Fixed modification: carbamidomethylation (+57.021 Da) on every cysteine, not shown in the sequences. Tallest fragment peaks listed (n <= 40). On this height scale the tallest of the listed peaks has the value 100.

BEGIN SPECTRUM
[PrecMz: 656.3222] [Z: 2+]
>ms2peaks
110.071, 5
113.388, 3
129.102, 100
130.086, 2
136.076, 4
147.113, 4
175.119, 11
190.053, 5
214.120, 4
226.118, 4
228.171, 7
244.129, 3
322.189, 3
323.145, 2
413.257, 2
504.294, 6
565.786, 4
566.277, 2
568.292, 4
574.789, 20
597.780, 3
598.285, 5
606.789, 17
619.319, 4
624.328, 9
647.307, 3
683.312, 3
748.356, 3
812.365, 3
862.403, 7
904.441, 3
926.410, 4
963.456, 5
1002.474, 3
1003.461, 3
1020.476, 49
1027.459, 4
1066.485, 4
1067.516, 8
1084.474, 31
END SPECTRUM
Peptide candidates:
1. VKGTNEDM(ox)VFR	99%
PTMs: oxidation on M8 | Molecular formula: C55H90N16O19S | Calculated mass: 1310.6289 Da | Precursor mass error: +0.7 ppm | Share of listed intensity explained: 52% | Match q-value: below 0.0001 | Taxon: Homo sapiens | Precursor neutral mass: 1310.630 Da
Labelled peaks: 1020.48 is y9-CH4SO | 1084.47 is y9 | 574.79 is y10-CH4SO++ | 606.79 is y10++ | 175.12 is y1 | 624.33 is prec-CH4SO++ | 228.17 is b2 | 862.40 is y7-CH4SO | 504.29 is y4-CH4SO | 963.46 is y8-CH4SO | 1027.46 is y8 | 568.29 is y4 | 926.41 is y7 | 619.32 is y5-CH4SO | 683.31 is y5 | 812.37 is y6 | 322.19 is y2 | 597.78 is y10-H2O++

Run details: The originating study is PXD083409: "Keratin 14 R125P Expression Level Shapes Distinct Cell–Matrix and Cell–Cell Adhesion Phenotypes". The sample is from Homo sapiens. The study asks how the expression level of the dominant keratin 14 R125P mutation, which causes epidermolysis bullosa simplex, reshapes the adhesome and matrisome. Integrin adhesion complexes were isolated from isogenic human keratinocyte lines expressing defined ratios of wild-type and mutant K14 and quantified by label-free spectral-count proteomics. Conditions of this sample: material: integrin adhesion complexes from keratinocytes; time: 72 h culture; extract: DTBP-crosslinked integrin adhesion complex isolation, in-gel trypsin digestion. The sample was digested using trypsin. Measurements were performed with Q Exactive HF as the instrument.